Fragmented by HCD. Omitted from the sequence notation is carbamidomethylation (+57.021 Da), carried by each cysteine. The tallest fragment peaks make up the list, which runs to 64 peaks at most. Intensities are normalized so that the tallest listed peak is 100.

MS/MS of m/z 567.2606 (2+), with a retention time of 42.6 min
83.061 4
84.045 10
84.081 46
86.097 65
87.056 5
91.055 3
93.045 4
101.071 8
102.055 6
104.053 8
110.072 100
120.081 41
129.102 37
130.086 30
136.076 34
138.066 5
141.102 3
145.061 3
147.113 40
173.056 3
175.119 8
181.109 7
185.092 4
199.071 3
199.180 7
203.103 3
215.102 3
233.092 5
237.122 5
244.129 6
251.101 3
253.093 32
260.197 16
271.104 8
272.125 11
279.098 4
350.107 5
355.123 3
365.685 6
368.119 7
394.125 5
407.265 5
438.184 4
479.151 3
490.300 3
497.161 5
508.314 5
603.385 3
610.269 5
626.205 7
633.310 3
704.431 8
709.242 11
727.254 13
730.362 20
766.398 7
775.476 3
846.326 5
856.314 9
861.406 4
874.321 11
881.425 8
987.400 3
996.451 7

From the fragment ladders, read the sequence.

Neutral mass 1132.507 Da (precursor m/z 567.2606, 2+).

From a start of water plus a proton (19.018), the y ions read from the C-terminal end:
y1 147.113: +128.095 = K
y2 260.197: +113.084 = L/I
y3 407.265: +147.068 = F
y4 508.314: +101.049 = T
y6 766.398: +258.084 = maybe E + E
y7 881.425: +115.027 = maybe D
y8 996.451: +115.026 = D
What remains between the final y ion and the whole peptide (MH+)? 137.06 = H

The b series is read from the N-terminus and starts from a proton (1.007):
b2 253.093: +252.086 = a mass that would fit D + H
b3 368.119: +115.026 = maybe D
b4 497.161: +129.042 = E
b5 626.205: +129.044 = E
b6 727.254: +101.049 = T
b7 874.321: +147.067 = F
b8 987.400: +113.079 = L/I
From: last b ion; to: whole peptide (MH+ - H2O); difference: 128.10 = K

Combined: HD[gap 115.026]EETFLK. These steps give only the mass of each gap. Read L as L or I.

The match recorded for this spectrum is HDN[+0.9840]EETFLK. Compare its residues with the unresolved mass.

115.026: N[+0.9840], 115.027 by calculation
Calculated mass 1132.504 Da; observed 1132.507 Da.

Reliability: almost certain, 99%
Identified fragments:
| m/z | ion |
|---|---|
| 147.113 | y1 |
| 260.197 | y2 |
| 407.265 | y3 |
| 508.314 | y4 |
| 766.398 | y6 |
| 881.425 | y7 |
| 996.451 | y8 |
| 253.093 | b2 |
| 368.119 | b3 |
| 497.161 | b4 |
| 626.205 | b5 |
| 727.254 | b6 |
| 874.321 | b7 |
| 987.400 | b8 |
| 129.102 | y1-H2O |
| 130.086 | y1-NH3 |
| 490.300 | y4-H2O |
| 350.107 | b3-H2O |
| 479.151 | b4-H2O |
| 709.242 | b6-H2O |
| 355.123 | b6-H2O^2 |
| 856.314 | b7-H2O |
| 846.326 | a7 |
| 84.045 | imm E-H2O |
| 84.081 | imm K-NH3 |
| 86.097 | imm L/I |
| 102.055 | imm E |
| 110.072 | imm H |
| 120.081 | imm F |